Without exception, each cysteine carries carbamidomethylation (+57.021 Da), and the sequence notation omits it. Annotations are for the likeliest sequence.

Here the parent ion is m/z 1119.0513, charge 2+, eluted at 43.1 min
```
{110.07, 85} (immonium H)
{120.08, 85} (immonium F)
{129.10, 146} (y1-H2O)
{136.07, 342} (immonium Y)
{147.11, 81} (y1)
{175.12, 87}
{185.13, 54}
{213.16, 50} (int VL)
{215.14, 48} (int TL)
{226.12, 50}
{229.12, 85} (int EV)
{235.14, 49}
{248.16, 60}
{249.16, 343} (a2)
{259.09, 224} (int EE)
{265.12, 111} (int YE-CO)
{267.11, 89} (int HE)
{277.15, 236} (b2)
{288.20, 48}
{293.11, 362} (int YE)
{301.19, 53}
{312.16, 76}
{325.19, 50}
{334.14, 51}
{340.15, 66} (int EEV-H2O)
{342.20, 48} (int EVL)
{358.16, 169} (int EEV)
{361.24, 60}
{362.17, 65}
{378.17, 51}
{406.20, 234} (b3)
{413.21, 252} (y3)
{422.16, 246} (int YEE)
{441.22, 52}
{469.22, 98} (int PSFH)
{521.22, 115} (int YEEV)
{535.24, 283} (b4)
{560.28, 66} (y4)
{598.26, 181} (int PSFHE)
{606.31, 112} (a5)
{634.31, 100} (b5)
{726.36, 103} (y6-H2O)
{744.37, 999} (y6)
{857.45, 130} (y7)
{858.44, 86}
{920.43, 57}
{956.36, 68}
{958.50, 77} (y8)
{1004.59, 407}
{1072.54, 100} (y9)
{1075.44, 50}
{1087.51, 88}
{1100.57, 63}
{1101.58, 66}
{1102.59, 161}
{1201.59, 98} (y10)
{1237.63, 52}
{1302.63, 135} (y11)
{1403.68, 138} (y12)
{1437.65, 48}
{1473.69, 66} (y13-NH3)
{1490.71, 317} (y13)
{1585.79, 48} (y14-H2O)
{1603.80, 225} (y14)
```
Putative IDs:
* LYEEVLSTTENTLPSFHEK, probability 99%
Chemical formula: C100H153N23O35; Calculated monoisotopic mass: 2236.0899 Da; Error: -0.8 ppm; Neutral mass: 2236.088 Da; Stretches of unproven order: L1-Y2, P14-S15, H17-E18

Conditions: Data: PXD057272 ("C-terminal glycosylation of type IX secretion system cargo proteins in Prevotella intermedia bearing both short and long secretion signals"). The sample comes from Prevotella intermedia ATCC 25611 = DSM 20706. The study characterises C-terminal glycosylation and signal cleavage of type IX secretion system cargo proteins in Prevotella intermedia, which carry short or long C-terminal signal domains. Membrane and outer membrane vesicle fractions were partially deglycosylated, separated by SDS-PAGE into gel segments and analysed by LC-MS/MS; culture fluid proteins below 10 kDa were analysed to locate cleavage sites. The sample: strain: ATCC 25611; medium: brain-heart infusion and tryptic soy broth with hemin, vitamin K and cysteine; time: 24 h growth. Protein digestion was performed with trypsin. The instrument was Orbitrap Fusion Lumos.